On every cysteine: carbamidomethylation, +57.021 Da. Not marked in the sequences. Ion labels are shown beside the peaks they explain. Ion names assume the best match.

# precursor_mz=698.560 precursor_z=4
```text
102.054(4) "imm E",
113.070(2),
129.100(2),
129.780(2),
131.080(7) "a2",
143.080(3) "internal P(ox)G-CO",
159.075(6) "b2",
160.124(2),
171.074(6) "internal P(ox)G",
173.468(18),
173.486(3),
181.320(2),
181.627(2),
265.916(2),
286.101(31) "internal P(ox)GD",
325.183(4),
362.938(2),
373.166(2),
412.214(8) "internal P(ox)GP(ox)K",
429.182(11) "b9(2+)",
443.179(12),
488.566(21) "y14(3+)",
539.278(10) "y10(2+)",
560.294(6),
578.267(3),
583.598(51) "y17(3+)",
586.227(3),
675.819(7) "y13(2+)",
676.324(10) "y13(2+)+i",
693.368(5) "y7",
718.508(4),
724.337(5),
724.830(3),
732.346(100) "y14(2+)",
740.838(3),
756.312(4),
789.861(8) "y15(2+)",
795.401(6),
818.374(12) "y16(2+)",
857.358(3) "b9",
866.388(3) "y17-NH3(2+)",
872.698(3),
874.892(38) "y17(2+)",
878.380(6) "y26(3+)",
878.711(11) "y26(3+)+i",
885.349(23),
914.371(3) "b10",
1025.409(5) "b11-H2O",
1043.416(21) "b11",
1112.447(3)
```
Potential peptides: {"GTP(ox)GP(ox)KGDDGEP(ox)GDP(ox)GTDNNRP(ox)GPPGPR": "speculative, 20%", "GTP(ox)GP(ox)KGDDGEP(ox)GDP(ox)GTDNNRPGPP(ox)GPR": "speculative, 20%", "something else": "tentative, 60%"}
The peaks do not settle the modification site.
Observed mass: 2790.211 Da

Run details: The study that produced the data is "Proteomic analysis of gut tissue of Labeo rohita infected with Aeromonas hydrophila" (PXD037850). Organism(s): Labeo rohita. Protein cleavage by trypsin. For these measurements the instrument was Orbitrap Fusion and fragmentation was done by HCD.